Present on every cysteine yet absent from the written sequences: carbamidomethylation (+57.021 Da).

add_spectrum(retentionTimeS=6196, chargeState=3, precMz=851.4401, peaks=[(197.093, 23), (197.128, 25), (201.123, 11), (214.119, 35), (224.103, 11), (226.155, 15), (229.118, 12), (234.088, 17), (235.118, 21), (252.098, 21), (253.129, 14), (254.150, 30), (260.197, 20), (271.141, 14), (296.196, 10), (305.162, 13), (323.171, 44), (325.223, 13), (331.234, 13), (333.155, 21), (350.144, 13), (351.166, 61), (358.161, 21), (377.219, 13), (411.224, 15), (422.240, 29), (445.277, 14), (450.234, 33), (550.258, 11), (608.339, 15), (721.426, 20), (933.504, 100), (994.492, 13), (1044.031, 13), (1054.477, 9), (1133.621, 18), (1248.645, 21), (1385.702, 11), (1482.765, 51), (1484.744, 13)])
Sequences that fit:
  VNGPVVDIEFPHDSIPDIYNALK	99%
Chemical formula: C117H178N28O36
Error: +1.0 ppm
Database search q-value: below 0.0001
Source protein: F0F1 ATP synthase subunit beta (atpD, A0ACD4B2A3)
Location: 21-43
Measured neutral mass: 2551.298 Da
Ion assignments: 197.093 (b2-NH3), 197.128 (int(PV)), 201.123 (int(SI)), 214.119 (b2), 229.118 (int(DI)), 235.118 (int(PH)), 253.129 (b3-H2O), 254.150 (int(GPV)), 260.197 (y2), 271.141 (b3), 296.196 (int(PVV)), 331.234 (y3), 350.144 (int(PHD)), 351.166 (b4-NH3), 358.161 (int(DIE)), 411.224 (int(PVVD)), 445.277 (y4), 450.234 (b5-NH3), 608.339 (y5), 721.426 (y6), 933.504 (y8), 1133.621 (y10), 1248.645 (y11), 1385.702 (y12), 1482.765 (y13)

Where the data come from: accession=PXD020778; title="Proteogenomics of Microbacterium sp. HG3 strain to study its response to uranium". Sample species: Microbacterium sp. Sample details: strain: HG3. Protease: trypsin. Source instrument: Q Exactive HF.